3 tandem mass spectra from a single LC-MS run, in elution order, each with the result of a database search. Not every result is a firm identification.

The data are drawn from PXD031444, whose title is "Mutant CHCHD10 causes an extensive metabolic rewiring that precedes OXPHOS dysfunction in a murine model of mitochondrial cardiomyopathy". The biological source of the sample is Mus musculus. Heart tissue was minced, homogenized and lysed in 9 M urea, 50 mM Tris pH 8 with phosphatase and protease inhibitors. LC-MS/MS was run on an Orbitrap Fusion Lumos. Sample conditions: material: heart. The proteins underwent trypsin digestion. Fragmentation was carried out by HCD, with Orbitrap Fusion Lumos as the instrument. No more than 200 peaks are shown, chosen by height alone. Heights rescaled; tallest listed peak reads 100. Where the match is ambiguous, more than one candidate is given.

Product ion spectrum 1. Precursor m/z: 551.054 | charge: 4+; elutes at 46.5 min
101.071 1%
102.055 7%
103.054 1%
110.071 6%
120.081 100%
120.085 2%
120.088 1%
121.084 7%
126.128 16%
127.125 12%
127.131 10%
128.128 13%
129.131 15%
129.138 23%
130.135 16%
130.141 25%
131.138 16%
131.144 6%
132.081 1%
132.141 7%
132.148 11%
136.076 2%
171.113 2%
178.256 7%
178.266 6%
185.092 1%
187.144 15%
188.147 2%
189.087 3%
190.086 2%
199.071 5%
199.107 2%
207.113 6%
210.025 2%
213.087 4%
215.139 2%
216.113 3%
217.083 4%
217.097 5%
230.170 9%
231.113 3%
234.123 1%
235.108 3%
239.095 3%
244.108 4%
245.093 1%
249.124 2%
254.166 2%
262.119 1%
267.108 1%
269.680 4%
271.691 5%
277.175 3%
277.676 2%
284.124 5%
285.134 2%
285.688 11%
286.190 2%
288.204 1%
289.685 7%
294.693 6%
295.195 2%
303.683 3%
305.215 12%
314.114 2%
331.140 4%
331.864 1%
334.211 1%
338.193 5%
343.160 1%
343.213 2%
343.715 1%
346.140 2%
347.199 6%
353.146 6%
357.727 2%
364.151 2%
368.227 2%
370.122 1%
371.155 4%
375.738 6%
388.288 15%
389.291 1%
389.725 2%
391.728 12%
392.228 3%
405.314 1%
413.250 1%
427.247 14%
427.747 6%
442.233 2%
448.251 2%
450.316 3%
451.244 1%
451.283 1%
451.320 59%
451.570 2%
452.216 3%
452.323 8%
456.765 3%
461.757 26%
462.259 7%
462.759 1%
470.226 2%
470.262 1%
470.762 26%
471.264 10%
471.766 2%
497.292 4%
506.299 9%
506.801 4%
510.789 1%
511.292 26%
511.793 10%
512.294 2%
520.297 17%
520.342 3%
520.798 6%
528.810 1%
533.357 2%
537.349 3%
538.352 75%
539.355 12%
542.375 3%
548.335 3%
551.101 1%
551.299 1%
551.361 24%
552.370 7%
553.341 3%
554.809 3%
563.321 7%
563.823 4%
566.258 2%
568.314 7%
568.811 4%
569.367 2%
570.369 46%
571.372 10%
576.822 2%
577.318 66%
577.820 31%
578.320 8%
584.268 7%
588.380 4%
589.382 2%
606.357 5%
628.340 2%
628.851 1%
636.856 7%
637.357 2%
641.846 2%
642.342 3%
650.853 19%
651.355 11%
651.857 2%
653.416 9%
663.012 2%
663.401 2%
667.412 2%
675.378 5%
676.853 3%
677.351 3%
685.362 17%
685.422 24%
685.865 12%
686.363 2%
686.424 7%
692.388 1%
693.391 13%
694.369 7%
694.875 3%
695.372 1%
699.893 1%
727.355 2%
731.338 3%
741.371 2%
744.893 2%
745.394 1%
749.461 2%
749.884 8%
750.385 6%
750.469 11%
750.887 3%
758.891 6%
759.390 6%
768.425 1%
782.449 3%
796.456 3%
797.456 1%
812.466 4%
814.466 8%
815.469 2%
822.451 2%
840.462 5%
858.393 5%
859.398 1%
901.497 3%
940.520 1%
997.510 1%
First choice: K(tmtpro)HPDASVNFSEFSK(tmtpro), 60%; alternatively (tmtpro)-KHPDASVNFSEFSK(tmtpro), 40%
Ion assignments (top candidate): y1+ = 451.320, y2+ = 538.352, y2++ = 269.680, y3+ = 685.422, y3++ = 343.213, y4+ = 814.466, y5+ = 901.497, b2+ = 570.369, b2++ = 285.688, b3++ = 334.211, b4+ = 782.449, b4++ = 391.728, b5++ = 427.247, b6+ = 940.520, b6++ = 470.762, b7++ = 520.297, b7+++ = 347.199, b8++ = 577.318, b9++ = 650.853, b10++ = 694.369, b11++ = 758.891, y2-H2O+ = 520.342, y3-H2O+ = 667.412, y4-H2O+ = 796.456, b2-NH3+ = 553.341, b2-NH3++ = 277.175, b6-H2O++ = 461.757, b7-H2O++ = 511.292, b8-H2O++ = 568.314, b9-H2O++ = 641.846, b9-NH3++ = 642.342, b10-H2O++ = 685.362, b11-H2O++ = 749.884, a1+ = 405.314, a2+ = 542.375, int. PD-CO = 185.092, int. SE-CO = 189.087, int. SE-H2O = 199.071, int. FS-CO = 207.113, int. PD = 213.087, int. SE = 217.083, int. FS-H2O = 217.097, int. NF-CO = 234.123, int. FS = 235.108, int. NF = 262.119, int. PDA = 284.124, int. FSE-H2O = 346.140, int. FSE = 364.151, int. PDAS = 371.155, int. PDASV = 470.226, int. PDASVN = 584.268, Imm-E = 102.055, Imm-H = 110.071, Imm-F = 120.081, intact tag = 305.215, tag reporter = 126.128, tag reporter = 127.125, tag reporter = 127.131, tag reporter = 128.128, tag reporter = 129.131, tag reporter = 129.138, tag reporter = 130.135, tag reporter = 130.141, tag reporter = 131.138, tag reporter = 131.144, tag reporter = 132.141, tag reporter = 132.148, Imm-F 13C = 121.084, b2-NH3++ 13C = 277.676, b2++ 13C = 286.190, y3++ 13C = 343.715, b4++ 13C = 392.228, b5++ 13C = 427.747, y1+ 13C = 452.323, b6-H2O++ 13C = 462.259, b6-H2O++ 13C2 = 462.759, b6++ 13C = 471.264, b6++ 13C2 = 471.766, b7-H2O++ 13C = 511.793, b7-H2O++ 13C2 = 512.294, b7++ 13C = 520.798, y2+ 13C = 539.355, b8-H2O++ 13C = 568.811, b2+ 13C = 571.372, b8++ 13C = 577.820, b8++ 13C2 = 578.320, b9++ 13C = 651.355, b9++ 13C2 = 651.857, b10-H2O++ 13C = 685.865, b10-H2O++ 13C2 = 686.363, y3+ 13C = 686.424, b10++ 13C = 694.875, b10++ 13C2 = 695.372, b11-H2O++ 13C = 750.385, b11-H2O++ 13C2 = 750.887, b11++ 13C = 759.390, y4-H2O+ 13C = 797.456, y4+ 13C = 815.469

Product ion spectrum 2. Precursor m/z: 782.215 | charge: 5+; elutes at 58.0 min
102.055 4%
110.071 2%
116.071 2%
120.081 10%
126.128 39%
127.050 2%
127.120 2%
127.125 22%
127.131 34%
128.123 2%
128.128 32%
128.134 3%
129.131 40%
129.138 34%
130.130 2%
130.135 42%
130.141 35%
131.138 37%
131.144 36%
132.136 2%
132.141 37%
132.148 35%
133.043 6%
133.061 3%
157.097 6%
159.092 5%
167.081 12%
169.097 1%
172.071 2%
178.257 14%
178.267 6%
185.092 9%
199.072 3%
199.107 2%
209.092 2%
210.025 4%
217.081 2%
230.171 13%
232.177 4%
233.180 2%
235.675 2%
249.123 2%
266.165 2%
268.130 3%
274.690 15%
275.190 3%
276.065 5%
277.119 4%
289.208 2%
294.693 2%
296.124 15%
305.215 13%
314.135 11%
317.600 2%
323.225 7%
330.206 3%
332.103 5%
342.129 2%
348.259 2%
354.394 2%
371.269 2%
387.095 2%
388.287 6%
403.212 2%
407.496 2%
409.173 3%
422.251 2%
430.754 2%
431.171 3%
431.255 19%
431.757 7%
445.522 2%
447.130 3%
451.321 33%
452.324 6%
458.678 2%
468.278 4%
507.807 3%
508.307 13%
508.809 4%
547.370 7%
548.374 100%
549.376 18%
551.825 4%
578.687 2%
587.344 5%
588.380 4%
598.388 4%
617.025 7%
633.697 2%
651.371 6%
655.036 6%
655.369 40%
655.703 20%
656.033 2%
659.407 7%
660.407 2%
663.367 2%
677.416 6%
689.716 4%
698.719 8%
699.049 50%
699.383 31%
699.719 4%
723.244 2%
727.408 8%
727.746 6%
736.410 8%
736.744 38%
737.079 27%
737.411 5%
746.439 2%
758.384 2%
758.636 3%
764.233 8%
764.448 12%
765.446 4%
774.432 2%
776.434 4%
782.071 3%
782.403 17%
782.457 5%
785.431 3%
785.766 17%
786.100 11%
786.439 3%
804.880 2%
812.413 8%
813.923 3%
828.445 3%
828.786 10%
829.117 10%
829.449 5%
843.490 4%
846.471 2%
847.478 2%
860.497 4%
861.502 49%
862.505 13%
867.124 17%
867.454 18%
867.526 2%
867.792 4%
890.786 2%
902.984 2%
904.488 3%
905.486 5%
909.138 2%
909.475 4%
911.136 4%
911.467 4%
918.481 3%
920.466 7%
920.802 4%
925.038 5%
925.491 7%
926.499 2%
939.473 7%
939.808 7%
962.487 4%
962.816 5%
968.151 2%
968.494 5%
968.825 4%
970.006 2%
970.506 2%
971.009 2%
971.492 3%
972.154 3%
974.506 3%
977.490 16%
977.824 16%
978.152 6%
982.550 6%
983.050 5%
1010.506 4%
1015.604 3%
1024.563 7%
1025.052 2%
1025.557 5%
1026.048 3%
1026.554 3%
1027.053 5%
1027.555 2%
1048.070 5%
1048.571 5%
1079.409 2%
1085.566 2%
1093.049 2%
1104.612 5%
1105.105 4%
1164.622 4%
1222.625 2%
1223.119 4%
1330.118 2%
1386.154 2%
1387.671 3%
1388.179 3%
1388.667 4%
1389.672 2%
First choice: (tmtpro)-YK(tmtpro)DSAQK(tmtpro)DDM(ox)IFEDC(cam)GNVPSEPK(tmtpro) selected as M+1, 85%; alternatively other, 15%
Molecular formula: C145[13C]28H273N33[15N]8O55S2
Theoretical neutral mass: 3904.9969 Da
Taxon: Mus musculus
Ion assignments: y1+ = 451.321, y2+ = 548.374, y2++ = 274.690, y3+ = 677.416, y4+ = 764.448, y5+ = 861.502, y5++ = 431.255, b1+ = 468.278, b3+ = 1015.604, b3++ = 508.307, b4++ = 551.825, b5++ = 587.344, b6++ = 651.371, b7++ = 867.526, b7+++ = 578.687, b8++ = 925.038, b8+++ = 617.025, b9++ = 982.550, b9+++ = 655.369, y3-H2O+ = 659.407, y3-H2O++ = 330.206, y4-H2O+ = 746.439, y5-H2O+ = 843.490, y5-H2O++ = 422.251, int. PS-CO = 157.097, int. PS-H2O = 167.081, int. GN = 172.071, int. PS = 185.092, int. SE-H2O = 199.072, int. SE = 217.081, int. FE-CO = 249.123, int. DC(cam) = 276.065, int. FE = 277.119, int. PSE-H2O = 296.124, int. PSE = 314.135, int. C(cam)GN = 332.103, int. C(cam)GNV = 431.171, int. DC(cam)GN = 447.130, int. K(tmtpro)DD = 663.367, Imm-E = 102.055, Imm-F = 120.081, Imm-C(cam) = 133.043, intact tag = 305.215, tag reporter = 126.128, tag reporter = 127.120, tag reporter = 127.125, tag reporter = 127.131, tag reporter = 128.123, tag reporter = 128.128, tag reporter = 128.134, tag reporter = 129.131, tag reporter = 129.138, tag reporter = 130.130, tag reporter = 130.135, tag reporter = 130.141, tag reporter = 131.138, tag reporter = 131.144, tag reporter = 132.136, tag reporter = 132.141, tag reporter = 132.148, y2++ 13C = 275.190, y5++ 13C = 431.757, y1+ 13C = 452.324, b3++ 13C = 508.809, y2+ 13C = 549.376, b9+++ 13C = 655.703, b9+++ 13C2 = 656.033, y3-H2O+ 13C = 660.407, y4+ 13C = 765.446, y5+ 13C = 862.505, b9++ 13C = 983.050

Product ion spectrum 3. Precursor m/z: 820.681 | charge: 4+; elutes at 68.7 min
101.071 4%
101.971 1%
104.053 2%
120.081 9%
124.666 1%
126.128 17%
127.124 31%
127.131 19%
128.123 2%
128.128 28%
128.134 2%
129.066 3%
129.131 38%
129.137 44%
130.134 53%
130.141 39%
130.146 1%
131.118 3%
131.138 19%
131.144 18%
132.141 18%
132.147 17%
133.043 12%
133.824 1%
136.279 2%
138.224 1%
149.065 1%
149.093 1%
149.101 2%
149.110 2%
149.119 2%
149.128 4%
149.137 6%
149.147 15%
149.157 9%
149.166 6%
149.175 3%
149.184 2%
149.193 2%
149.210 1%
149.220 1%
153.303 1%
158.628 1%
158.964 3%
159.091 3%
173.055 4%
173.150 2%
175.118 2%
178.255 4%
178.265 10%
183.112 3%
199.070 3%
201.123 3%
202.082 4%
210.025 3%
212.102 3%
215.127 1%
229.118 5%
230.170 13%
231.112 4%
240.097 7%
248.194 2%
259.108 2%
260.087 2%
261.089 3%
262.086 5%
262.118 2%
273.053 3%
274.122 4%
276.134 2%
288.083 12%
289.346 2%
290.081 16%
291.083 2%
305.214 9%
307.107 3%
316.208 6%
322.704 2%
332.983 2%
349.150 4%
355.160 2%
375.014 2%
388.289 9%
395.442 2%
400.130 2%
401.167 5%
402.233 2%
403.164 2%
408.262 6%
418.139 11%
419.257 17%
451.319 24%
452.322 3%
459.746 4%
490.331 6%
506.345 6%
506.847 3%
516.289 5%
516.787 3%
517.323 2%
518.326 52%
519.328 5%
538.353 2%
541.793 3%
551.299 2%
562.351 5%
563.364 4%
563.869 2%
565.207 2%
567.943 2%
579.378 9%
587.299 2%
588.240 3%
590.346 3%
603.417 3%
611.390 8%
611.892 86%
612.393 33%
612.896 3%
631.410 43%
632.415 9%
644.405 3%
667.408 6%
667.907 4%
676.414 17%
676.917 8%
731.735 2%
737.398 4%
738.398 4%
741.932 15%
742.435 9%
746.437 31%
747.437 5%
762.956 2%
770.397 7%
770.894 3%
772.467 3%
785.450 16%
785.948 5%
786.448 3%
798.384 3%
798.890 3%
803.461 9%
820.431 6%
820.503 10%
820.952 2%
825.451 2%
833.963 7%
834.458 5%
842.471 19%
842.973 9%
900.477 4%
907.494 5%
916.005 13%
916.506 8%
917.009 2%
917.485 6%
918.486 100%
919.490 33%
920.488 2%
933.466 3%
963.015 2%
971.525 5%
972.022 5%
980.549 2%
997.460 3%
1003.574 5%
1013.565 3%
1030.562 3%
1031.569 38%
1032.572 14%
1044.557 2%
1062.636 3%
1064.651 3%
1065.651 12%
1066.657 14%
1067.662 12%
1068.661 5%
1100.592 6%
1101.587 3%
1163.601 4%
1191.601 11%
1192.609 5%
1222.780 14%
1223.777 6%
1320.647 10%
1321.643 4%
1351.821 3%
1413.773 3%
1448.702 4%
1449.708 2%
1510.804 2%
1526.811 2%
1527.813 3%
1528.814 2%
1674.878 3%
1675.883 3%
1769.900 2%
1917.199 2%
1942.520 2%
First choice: (tmtpro)-NVIDGDLC(cam)EQFNSMEPNK(tmtpro)QK(tmtpro) selected as M+1, 99%
Molecular formula: C122[13C]21H231N31[15N]6O45S2
Theoretical neutral mass: 3277.6893 Da
Taxon: Mus musculus
Ion assignments: y1+ = 451.319, y2+ = 579.378, y3++ = 506.345, y4++ = 563.364, y5+ = 1222.780, y5++ = 611.892, y5+++ = 408.262, y6+ = 1351.821, y6++ = 676.414, y7++ = 741.932, y8++ = 785.450, y9++ = 842.471, y10++ = 916.005, y12++ = 1044.557, b1+ = 419.257, b2+ = 518.326, b3+ = 631.410, b4+ = 746.437, b5+ = 803.461, b6+ = 918.486, b7+ = 1031.569, b8+ = 1191.601, b9+ = 1320.647, b10+ = 1448.702, y2-NH3+ = 562.351, y6-H2O++ = 667.408, y9-NH3++ = 833.963, y10-NH3++ = 907.494, y11-NH3++ = 971.525, b6-H2O+ = 900.477, b7-H2O+ = 1013.565, a2+ = 490.331, a3+ = 603.417, a7+ = 1003.574, a8+ = 1163.601, p++++ = 820.431, int. DG = 173.055, int. ID-CO = 201.123, int. NS = 202.082, int. PN = 212.102, int. ID = 229.118, int. ME = 261.089, int. C(cam)E-CO = 262.086, int. FN = 262.118, int. LC(cam) = 274.122, int. QF = 276.134, int. DGD = 288.083, int. C(cam)E = 290.081, int. FNS = 349.150, int. C(cam)EQ-H2O = 400.130, int. IDGD = 401.167, int. LC(cam)E = 403.164, int. C(cam)EQ = 418.139, int. C(cam)EQF = 565.207, int. PNK(tmtpro) = 644.405, int. PNK(tmtpro)Q = 772.467, Imm-Q = 101.071, Imm-M = 104.053, Imm-F = 120.081, Imm-C(cam) = 133.043, intact tag = 305.214, tag reporter = 126.128, tag reporter = 127.124, tag reporter = 127.131, tag reporter = 128.123, tag reporter = 128.128, tag reporter = 128.134, tag reporter = 129.131, tag reporter = 129.137, tag reporter = 130.134, tag reporter = 130.141, tag reporter = 130.146, tag reporter = 131.138, tag reporter = 131.144, tag reporter = 132.141, tag reporter = 132.147, int. C(cam)E 13C = 291.083, y1+ 13C = 452.322, y3++ 13C = 506.847, b2+ 13C = 519.328, y4++ 13C = 563.869, y5++ 13C = 612.393, y5++ 13C2 = 612.896, b3+ 13C = 632.415, y6-H2O++ 13C = 667.907, y6++ 13C = 676.917, y7++ 13C = 742.435, b4+ 13C = 747.437, y8++ 13C = 785.948, y8++ 13C2 = 786.448, y9-NH3++ 13C = 834.458, y9++ 13C = 842.973, y10++ 13C = 916.506, y10++ 13C2 = 917.009, b6+ 13C = 919.490, b6+ 13C2 = 920.488, y11-NH3++ 13C = 972.022, b7+ 13C = 1032.572, b8+ 13C = 1192.609, y5+ 13C = 1223.777, b9+ 13C = 1321.643, b10+ 13C = 1449.708